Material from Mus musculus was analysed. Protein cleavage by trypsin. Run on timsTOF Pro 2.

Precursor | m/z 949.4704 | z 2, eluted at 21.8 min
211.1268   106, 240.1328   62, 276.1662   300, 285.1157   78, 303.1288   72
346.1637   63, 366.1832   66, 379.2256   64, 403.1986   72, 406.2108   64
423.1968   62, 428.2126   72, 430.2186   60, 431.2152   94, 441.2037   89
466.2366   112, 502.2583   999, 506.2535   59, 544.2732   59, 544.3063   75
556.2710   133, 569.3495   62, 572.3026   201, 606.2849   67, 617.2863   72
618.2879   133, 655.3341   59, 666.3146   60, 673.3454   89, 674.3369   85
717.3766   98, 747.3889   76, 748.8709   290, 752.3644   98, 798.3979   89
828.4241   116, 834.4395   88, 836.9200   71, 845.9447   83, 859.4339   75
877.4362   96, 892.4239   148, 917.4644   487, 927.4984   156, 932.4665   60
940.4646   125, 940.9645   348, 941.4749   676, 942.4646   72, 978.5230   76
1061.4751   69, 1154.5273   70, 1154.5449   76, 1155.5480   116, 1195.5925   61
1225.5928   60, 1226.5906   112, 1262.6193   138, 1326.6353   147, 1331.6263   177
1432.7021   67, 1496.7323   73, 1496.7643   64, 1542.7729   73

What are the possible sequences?
GSSAVGLTAYVM[Oxidation]KDPETR
Estimated confidence: 99%
Close rivals: n/a

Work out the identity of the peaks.
ion	m/z
y4	502.26
parent-CH4SO++	917.46
parent-NH3++	940.96
y2	276.17
y13++	748.87
b7	572.30
y7	892.42
y11	1326.64
parent-H2O++	940.46
y16++	877.44
b6-H2O	441.20
b8	673.35
y14++	798.40
b4-H2O	285.12
y9	1154.54
a7	544.31
y13	1496.73
b4	303.13
y5	617.29
y10	1225.59
b8-H2O	655.33

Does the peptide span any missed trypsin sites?
After K13; 1 in total.